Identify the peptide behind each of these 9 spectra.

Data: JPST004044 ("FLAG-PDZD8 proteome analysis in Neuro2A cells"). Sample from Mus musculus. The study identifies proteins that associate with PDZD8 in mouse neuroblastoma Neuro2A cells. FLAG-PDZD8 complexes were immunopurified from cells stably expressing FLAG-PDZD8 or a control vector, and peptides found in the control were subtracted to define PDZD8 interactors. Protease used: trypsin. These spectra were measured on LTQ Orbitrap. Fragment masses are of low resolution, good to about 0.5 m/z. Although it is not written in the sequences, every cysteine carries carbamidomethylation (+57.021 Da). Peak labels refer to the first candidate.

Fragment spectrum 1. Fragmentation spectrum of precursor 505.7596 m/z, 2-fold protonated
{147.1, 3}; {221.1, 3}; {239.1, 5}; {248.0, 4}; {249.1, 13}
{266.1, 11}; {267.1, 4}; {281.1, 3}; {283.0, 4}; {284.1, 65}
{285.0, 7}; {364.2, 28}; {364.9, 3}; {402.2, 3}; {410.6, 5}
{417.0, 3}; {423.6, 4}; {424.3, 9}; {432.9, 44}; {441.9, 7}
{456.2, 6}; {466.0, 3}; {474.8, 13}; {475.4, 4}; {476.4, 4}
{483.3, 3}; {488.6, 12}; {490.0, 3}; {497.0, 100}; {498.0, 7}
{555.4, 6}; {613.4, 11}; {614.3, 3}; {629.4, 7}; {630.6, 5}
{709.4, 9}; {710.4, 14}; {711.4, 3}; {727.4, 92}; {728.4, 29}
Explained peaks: y1 +Q = 147.1, y2 +H = 284.1, y4 +GD = 456.2, b4 = 555.4, b6 +GD = 727.4, b6^2+ = 364.2, b7^2+ +H = 432.9, y2-H2O = 266.1, b6-H2O = 709.4, b6-NH3 = 710.4, precursor-H2O^2+ = 497.0, b6-NH3 isotope = 711.4, b6 isotope = 728.4
Rank 1: RRIEGDHQ
Confidence: 0.90
Calculated mass: 1009.5053 Da | Backbone bonds with an ion: 3 of 7 | Order not shown by the fragments: R1-E4, G5-D6

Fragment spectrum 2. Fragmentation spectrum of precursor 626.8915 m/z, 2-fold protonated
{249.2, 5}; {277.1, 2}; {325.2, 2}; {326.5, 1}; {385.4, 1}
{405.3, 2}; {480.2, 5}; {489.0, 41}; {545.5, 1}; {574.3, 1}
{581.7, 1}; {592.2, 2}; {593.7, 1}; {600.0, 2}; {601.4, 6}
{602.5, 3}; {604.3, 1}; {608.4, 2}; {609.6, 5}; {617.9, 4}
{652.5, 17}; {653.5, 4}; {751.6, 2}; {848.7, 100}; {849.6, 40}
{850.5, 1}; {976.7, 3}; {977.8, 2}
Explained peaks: y6 = 652.5, y8 +PV = 848.7, y9 +K = 976.7, y9^2+ = 489.0, b2 +YL = 277.1, b3 +K = 405.3, b5 +PV = 601.4, a2 = 249.2, precursor-H2O^2+ = 617.9, b5 isotope = 602.5, y6 isotope = 653.5, y8 isotope = 849.6, y9 isotope = 977.8
Rank 1: YLKPVPGLPLR
Confidence: 0.99
Calculated mass: 1251.7703 Da | Backbone bonds with an ion: 3 of 10 | Order not shown by the fragments: Y1-L2, P4-V5, P6-R11

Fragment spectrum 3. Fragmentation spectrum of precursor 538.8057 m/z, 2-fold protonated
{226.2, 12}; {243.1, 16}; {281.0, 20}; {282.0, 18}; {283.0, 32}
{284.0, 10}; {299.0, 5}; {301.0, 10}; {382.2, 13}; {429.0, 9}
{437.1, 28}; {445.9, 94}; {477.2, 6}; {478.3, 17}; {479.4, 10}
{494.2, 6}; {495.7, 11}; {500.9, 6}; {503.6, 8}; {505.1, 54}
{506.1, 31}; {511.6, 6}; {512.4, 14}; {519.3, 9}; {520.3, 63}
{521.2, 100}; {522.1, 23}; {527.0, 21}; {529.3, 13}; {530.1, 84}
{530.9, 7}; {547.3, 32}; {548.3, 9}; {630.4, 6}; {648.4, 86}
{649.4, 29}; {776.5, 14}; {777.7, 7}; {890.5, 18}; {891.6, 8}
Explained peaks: y5 = 547.3, y6 +T = 648.4, y7 +K = 776.5, y8 +N = 890.5, y8^2+ = 445.9, b3 +SVN = 301.0, y5-H2O = 529.3, y6-H2O = 630.4, precursor-H2O^2+ = 530.1, y5 isotope = 548.3, y6 isotope = 649.4, y8 isotope = 891.6
Rank 1: SVNKTTGLTR
Confidence: 0.99
Calculated mass: 1075.5986 Da | Backbone bonds with an ion: 4 of 9 | Order not shown by the fragments: S1-V2, T6-R10

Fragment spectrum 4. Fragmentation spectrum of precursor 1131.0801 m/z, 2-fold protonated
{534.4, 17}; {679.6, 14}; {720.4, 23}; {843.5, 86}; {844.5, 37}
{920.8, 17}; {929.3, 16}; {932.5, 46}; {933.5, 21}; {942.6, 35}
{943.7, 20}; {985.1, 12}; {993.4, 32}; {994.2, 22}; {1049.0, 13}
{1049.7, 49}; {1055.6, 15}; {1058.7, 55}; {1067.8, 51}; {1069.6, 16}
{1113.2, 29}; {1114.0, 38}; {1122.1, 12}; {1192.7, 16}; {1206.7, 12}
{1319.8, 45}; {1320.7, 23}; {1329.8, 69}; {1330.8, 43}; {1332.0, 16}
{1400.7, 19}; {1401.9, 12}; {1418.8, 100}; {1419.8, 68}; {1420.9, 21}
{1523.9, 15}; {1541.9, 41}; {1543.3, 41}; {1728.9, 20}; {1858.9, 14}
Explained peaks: y7 = 843.5, y8 +V = 942.6, y9 +I = 1055.6, y10 +H = 1192.7, y11 +H = 1329.8, y13 +PD = 1541.9, y16^2+ +EGE = 929.3, y18^2+ +LK = 1049.7, b4 = 534.4, b6 +GE = 720.4, b8 +PD = 932.5, b9 +H = 1069.6, b10 +H = 1206.7, b11 +I = 1319.8, b12 +V = 1418.8, b15 +PNV = 1728.9, y13-H2O = 1523.9, b12-H2O = 1400.7, y17^2+ or b17^2+ = 993.4, precursor-H2O^2+ = 1122.1, y7 isotope = 844.5, b8 isotope = 933.5, y8 isotope = 943.7, b11 isotope = 1320.7, y11 isotope = 1330.8, b12-H2O isotope = 1401.9, b12 isotope = 1419.8
Rank 1: YLKEGEPDHHIVPNVEKEK
Confidence: 0.99
Calculated mass: 2260.1488 Da | Backbone bonds with an ion: 10 of 18 | Order not shown by the fragments: L2-K3, G5-E6, P7-D8, P13-V15, E16-K19

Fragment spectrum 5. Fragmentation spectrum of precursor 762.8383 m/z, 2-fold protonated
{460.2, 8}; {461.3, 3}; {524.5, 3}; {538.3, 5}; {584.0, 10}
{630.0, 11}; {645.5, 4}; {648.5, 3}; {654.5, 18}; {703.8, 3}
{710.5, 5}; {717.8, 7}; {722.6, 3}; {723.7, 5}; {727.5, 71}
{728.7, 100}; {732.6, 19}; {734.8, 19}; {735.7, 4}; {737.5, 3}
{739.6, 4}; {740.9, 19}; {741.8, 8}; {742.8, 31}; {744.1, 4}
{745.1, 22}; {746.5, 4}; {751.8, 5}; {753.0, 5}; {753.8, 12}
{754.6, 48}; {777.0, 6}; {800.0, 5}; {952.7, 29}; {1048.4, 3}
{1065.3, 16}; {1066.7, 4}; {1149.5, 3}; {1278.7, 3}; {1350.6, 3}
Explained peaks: y9^2+ = 584.0, b11 = 1350.6, y9-NH3 = 1149.5, y3 or b4 = 460.2, y8 or b9 = 1065.3, precursor-H2O^2+ = 753.8, precursor-NH3^2+ = 754.6
Rank 1: TKETNCESDRER
Confidence: 0.90
Calculated mass: 1523.6634 Da | Backbone bonds with an ion: 2 of 11 | Order not shown by the fragments: T1-E3, T4-E11

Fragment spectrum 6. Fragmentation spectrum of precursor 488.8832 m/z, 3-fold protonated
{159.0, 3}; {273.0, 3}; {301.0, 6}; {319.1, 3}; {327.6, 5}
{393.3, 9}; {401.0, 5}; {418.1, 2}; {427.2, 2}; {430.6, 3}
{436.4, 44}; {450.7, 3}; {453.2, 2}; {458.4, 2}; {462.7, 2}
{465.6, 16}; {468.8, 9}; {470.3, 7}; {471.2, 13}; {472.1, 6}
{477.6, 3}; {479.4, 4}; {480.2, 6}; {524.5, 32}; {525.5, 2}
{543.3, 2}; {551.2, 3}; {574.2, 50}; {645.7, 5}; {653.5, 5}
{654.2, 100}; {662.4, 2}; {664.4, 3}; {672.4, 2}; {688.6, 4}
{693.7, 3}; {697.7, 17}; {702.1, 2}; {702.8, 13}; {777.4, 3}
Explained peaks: y4 = 543.3, y5 +E = 672.4, y6^2+ +I = 393.3, y7^2+ +D = 450.7, y8^2+ +F = 524.5, y9^2+ +V = 574.2, y10^2+ +C = 654.2, y10^3+ = 436.4, y11^2+ +S = 697.7, y11^3+ = 465.6, b2 +AS = 159.0, b3 +C = 319.1, b4 +V = 418.1
Rank 1: ASCVFDIEACHR
Confidence: 0.99
Calculated mass: 1463.6286 Da | Backbone bonds with an ion: 8 of 11 | Order not shown by the fragments: A9-R12

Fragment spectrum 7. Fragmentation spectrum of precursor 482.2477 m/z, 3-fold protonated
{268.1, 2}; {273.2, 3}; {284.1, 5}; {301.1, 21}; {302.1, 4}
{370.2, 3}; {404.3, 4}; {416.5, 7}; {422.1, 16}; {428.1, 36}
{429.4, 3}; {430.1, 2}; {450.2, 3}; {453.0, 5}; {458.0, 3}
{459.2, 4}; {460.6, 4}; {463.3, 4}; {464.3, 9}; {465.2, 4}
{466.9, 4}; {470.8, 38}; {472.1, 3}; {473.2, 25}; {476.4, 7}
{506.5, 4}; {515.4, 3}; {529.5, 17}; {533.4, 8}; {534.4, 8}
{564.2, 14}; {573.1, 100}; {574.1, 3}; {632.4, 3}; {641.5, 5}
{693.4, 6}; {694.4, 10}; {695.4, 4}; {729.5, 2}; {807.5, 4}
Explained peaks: y8^2+ = 529.5, y9^2+ +S = 573.1, y10^2+ +H = 641.5, y10^3+ = 428.1, b2 +YH = 301.1, b8^2+ = 515.4, y10-H2O^3+ = 422.1, b3-H2O = 370.2, a2 = 273.2, y7^2+ or a4 = 473.2, y9-H2O^2+ or y9-NH3^2+ = 564.2
Rank 1: YHSIRQEDLQR
Confidence: 0.99
Calculated mass: 1443.7219 Da | Backbone bonds with an ion: 4 of 10 | Order not shown by the fragments: I4-D8, L9-R11

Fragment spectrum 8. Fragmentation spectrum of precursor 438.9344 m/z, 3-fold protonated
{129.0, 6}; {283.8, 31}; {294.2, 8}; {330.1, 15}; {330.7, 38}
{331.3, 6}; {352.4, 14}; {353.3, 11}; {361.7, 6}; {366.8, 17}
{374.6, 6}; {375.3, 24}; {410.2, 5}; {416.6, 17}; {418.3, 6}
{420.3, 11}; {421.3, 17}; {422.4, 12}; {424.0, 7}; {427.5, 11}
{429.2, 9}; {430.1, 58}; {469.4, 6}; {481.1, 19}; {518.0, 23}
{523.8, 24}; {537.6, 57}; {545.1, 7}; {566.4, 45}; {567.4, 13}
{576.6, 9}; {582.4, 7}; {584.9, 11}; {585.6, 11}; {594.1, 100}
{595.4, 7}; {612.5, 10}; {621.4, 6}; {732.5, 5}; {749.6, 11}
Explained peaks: y4 = 469.4, y5 +P = 566.4, y5^2+ = 283.8, y6^2+ +H = 352.4, y9^2+ +SGI = 481.1, y10^2+ +I = 537.6, y11^2+ +L = 594.1, b6 = 612.5, b7 +H = 749.6, b7^2+ = 375.3, b8^2+ +P = 424.0, b6-NH3 = 595.4, b7-NH3 = 732.5, b11^2+ or y11-H2O^2+ = 584.9, y5 isotope = 567.4
Rank 1: KLISGIHPPPQK
Confidence: 0.99
Calculated mass: 1313.7820 Da | Backbone bonds with an ion: 6 of 11 | Order not shown by the fragments: S4-I6, P9-K12

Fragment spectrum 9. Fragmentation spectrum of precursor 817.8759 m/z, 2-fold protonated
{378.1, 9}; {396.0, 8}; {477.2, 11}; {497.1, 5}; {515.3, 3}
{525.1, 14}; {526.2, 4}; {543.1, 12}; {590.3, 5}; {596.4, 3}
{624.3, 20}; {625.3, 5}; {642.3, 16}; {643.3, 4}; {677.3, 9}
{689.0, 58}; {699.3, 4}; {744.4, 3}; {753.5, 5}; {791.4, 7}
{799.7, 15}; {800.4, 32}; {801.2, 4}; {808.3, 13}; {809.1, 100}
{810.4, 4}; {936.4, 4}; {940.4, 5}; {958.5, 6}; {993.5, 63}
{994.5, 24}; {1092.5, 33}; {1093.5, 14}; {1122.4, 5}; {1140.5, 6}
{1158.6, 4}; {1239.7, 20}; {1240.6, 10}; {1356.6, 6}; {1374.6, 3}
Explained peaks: y4 = 477.2, y5 +L = 590.3, y6 +S = 677.3, y7 +M = 808.3, y8 +Q = 936.4, y9 +G = 993.5, y9^2+ = 497.1, y10 +V = 1092.5, y11 +F = 1239.7, y12^2+ +H = 689.0, y13^2+ +E = 753.5, b3 +EEH = 396.0, b4 +F = 543.1, b5 +V = 642.3, b6 +G = 699.3, b8 +QM = 958.5, b10 +SL = 1158.6, b12 +SE = 1374.6, y7-NH3 = 791.4, y13-H2O^2+ = 744.4, b3-H2O = 378.1, b4-H2O = 525.1, b5-H2O = 624.3, b7-NH3 = 810.4, b8-H2O = 940.4, b10-H2O = 1140.5, b12-H2O = 1356.6, a4 = 515.3, precursor-H2O^2+ = 809.1, b4-H2O isotope = 526.2, b5-H2O isotope = 625.3, b5 isotope = 643.3, y9 isotope = 994.5, y10 isotope = 1093.5, y11 isotope = 1240.6
Rank 1: EEHFVGQMSLSENK
Confidence: 0.99
Calculated mass: 1633.7406 Da | Backbone bonds with an ion: 11 of 13 | Order not shown by the fragments: S11-E12, N13-K14